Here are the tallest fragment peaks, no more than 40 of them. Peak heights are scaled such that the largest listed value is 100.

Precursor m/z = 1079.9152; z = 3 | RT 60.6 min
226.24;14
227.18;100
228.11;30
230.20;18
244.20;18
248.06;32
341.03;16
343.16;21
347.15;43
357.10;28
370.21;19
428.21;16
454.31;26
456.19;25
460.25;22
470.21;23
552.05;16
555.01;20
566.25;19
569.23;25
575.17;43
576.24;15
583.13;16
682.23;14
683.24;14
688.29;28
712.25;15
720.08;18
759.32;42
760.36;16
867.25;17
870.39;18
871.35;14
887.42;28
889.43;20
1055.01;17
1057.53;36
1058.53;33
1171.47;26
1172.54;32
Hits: {"ILLNEVFNKEGYQTFQAANGLQALDIVTK": "90%"}
PTMs: none
Molecular formula: C147H233N37O45
Theoretical neutral mass: 3236.7081 Da
Mass error: +4.8 ppm
Matched intensity: 56%
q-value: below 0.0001
Protein: Sporulation initiation phosphotransferase F (spo0F, P06628)
Protein's organism: Bacillus subtilis
Measured neutral mass: 3236.724 Da
Ion assignments: b2+ (227.18); y2+ (248.06); y3+ (347.15); b4+ (454.31); y4+ (460.25); b5-NH3+ (566.25); y5+ (575.17); y5+ 13C (576.24); b5+ (583.13); b6+ (682.23); y6+ (688.29); y7+ (759.32); y7+ 13C (760.36); y8-NH3+ (870.39); y8+ (887.42); y10+ (1057.53); y11+ (1171.47); a10+ (1172.54)

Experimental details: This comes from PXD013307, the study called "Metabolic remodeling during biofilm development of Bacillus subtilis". The sample was taken from Bacillus subtilis subsp. subtilis NCIB 3610 = ATCC 6051 = DSM 10. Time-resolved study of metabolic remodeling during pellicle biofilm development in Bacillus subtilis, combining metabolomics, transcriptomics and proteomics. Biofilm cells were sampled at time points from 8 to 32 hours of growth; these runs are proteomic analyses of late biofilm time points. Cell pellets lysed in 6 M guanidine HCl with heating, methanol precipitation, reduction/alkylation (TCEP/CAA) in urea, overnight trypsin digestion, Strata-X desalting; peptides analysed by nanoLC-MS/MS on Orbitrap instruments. Sample conditions: strain: NCIB 3610; material: pellicle biofilm cells; time: 28 h. Digestion enzyme: trypsin. Fragmentation technique: HCD. Fragment m/z values are accurate only to about 0.5.